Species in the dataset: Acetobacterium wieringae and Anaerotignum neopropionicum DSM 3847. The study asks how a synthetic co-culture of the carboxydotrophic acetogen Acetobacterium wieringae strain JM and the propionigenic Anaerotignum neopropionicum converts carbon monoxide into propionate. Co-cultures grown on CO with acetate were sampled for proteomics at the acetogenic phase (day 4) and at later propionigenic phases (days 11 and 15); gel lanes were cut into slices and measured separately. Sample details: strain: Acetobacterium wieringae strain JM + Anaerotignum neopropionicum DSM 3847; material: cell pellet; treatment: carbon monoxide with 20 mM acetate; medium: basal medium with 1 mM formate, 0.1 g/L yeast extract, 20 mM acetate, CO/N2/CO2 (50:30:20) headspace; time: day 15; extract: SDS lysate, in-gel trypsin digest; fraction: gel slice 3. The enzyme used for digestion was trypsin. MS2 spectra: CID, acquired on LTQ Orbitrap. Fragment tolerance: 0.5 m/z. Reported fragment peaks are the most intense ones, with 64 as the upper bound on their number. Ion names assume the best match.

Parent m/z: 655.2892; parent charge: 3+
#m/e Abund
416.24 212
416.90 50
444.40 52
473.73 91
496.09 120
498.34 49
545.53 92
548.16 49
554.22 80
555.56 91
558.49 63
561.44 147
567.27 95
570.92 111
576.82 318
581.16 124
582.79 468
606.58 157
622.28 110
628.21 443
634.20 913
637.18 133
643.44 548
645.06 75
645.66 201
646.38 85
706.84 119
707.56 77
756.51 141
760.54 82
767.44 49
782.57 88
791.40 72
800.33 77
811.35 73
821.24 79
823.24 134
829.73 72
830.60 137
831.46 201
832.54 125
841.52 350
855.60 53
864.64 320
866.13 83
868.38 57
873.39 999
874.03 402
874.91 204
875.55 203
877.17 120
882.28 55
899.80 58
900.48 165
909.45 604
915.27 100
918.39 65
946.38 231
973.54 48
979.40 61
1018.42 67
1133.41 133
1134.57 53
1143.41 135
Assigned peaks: {"498.34": "y(4)", "831.46": "y(7) +GEM(ox)", "416.24": "y(7)++", "946.38": "y(8) +D", "473.73": "y(8)++", "581.16": "y(10)++ +TL", "706.84": "y(12)++ +HD", "756.51": "y(13)++ +V", "873.39": "y(15)++ +SM(ox)", "582.79": "y(15)+++", "1018.42": "b(9)", "1133.41": "b(10) +D", "567.27": "b(10)++", "791.40": "b(14)++", "444.40": "b(8)-H2O++", "782.57": "b(14)-H2O++", "606.58": "y(16)+++ or b(16)+++", "832.54": "y(7) M+1", "1134.57": "b(10) M+1"}
First choice: FASM(ox)VHDTLDGEM(ox)DVHK
Assignment confidence: confident, 99%
Modifications: oxidation on M4 and oxidation on M13; Share of listed intensity explained: 32%; Cleavages seen: 8 of 16; From protein: Aminopyrimidine aminohydrolase (tenA, A0A136WI61); Residues: 71-87; Protein's organism: Anaerotignum neopropionicum; Observed mass: 1962.846 Da; Order taken from the database: F1-A2, S3-M4, H6-D7, T8-L9, G11-M13, V15-K17